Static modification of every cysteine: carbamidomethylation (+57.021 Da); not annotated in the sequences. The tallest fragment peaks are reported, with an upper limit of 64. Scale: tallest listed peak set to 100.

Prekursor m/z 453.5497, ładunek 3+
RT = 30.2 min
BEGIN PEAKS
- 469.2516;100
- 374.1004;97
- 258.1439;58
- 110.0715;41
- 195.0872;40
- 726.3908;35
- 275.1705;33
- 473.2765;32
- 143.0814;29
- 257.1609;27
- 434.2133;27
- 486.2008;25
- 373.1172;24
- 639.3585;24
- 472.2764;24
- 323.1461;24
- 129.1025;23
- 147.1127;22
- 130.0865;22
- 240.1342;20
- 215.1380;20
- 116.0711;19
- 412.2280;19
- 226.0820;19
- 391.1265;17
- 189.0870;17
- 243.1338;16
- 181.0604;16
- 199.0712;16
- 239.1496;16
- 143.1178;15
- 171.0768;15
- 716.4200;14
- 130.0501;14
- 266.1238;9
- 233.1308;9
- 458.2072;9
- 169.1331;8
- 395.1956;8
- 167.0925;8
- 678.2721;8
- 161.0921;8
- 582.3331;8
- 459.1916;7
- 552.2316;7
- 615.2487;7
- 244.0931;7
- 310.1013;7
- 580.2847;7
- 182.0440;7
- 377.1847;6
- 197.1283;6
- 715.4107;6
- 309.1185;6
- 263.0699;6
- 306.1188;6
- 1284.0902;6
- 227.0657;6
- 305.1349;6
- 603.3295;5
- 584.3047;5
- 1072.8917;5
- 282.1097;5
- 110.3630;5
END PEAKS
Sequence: QDM[Oxidation]LESGLGHQK - secure, 99%
Modified residues: oxidation on M3
Precursor error: -1.7 ppm
Share of listed intensity explained: 63%
Bonds covered: 9 of 11
Organism: Homo sapiens
Neutral mass: 1357.627 Da
Order not shown by the fragments: Q1-D2, L4-E5
Fragment matches: 147.1127 y_1, 275.1705 y_2, 412.2280 y_3, 469.2516 y_4, 582.3331 y_5, 639.3585 y_6, 726.3908 y_7, 244.0931 b_2, 391.1265 b_3, 129.1025 y_1-H2O, 130.0865 y_1-NH3, 257.1609 y_2-H2O, 258.1439 y_2-NH3, 226.0820 b_2-H2O, 227.0657 b_2-NH3, 373.1172 b_3-H2O, 374.1004 b_3-NH3, 486.2008 b_4-H2O, 615.2487 b_5-H2O, 167.0925 int GH-CO, 195.0872 int GH, 215.1380 int LE-CO, 243.1338 int LE, 263.0699 int DM[Oxidation], 266.1238 int HQ, 323.1461 int GHQ, 110.0715 imm(H)

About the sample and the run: The sample under study is from Homo sapiens. Digestion enzyme: trypsin. Ions fragmented via HCD.